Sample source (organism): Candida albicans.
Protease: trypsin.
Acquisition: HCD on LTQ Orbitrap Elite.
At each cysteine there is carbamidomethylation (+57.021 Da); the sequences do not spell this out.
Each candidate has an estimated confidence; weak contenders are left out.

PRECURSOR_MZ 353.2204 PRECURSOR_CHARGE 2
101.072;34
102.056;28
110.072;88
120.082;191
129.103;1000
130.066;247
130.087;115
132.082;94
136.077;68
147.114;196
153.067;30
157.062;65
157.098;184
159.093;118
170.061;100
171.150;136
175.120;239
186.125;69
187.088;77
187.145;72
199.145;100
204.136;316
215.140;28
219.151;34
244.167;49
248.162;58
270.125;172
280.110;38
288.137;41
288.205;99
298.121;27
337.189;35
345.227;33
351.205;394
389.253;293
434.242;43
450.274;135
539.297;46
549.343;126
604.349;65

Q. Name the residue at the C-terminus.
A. The residue is lysine (K).

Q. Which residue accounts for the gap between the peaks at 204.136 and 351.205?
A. Between the peaks lies a gap of 147.069, matching phenylalanine (F), for which the residue mass is 147.068.

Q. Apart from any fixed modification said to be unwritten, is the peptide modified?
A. No, there is none to report.

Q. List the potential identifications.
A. GVVVFGK
P(correct): 99%
Lower-ranked matches: none

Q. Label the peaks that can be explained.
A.
ion	m/z
imm(F)	120.08
a2	129.10
y1-NH3	130.09
y1	147.11
b2	157.10
internal VV-CO	171.15
y2-H2O	186.13
internal VV	199.15
y2	204.14
y3	351.21
y4	450.27
y5	549.34

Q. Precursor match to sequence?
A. +5.9 ppm, based on a calculated m/z of 353.2183.

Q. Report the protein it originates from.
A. Small ribosomal subunit protein uS13m (CAALFM_CR08400CA, Q5A357), residues 2 to 8.